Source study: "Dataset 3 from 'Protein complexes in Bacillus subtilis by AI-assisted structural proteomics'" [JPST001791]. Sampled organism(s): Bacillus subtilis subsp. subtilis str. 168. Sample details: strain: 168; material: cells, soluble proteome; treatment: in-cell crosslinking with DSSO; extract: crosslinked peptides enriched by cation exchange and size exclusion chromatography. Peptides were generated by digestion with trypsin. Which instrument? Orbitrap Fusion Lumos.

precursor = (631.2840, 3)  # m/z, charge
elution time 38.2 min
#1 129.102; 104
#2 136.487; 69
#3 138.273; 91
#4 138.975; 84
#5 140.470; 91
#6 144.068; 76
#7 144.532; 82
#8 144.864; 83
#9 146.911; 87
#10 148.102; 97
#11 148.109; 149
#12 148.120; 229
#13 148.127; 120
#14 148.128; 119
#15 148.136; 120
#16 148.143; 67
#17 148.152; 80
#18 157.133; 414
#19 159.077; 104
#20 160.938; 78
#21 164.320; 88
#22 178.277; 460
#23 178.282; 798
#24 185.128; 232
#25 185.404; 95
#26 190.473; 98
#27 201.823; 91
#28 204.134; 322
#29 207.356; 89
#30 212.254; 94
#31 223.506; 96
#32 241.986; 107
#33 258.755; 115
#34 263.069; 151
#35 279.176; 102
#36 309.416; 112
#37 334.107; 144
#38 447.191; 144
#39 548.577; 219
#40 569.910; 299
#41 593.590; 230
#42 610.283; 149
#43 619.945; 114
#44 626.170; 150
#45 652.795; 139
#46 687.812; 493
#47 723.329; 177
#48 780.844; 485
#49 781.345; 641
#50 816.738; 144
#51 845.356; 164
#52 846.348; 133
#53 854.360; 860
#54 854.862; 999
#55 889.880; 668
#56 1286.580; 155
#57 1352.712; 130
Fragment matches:
y1-18	129.102
a2	157.133
b2	185.128
y2	204.134
internal-AM[+15.9949]D	334.107
b4	447.191
y15(3+)	569.910
y16(3+)	593.590
y12(2+)	687.812
y13(2+)	723.329
y14(2+)	780.844
y14(2+) isotope	781.345
y15-18(2+)	845.356
y15(2+)	854.360
y15(2+) isotope	854.862
y16(2+)	889.880
Peptide call: LAM[+15.9949]DAASSEFYNKEDGK
Posterior probability: 90%
Other possibilities: none close
Formula: C80H122N20O31S | Theoretical neutral mass: 1890.8306 Da | Mass error: -0.2 ppm | Bond coverage: 6 of 16 | Protein: Enolase (eno, P37869) | Taxon: Bacillus subtilis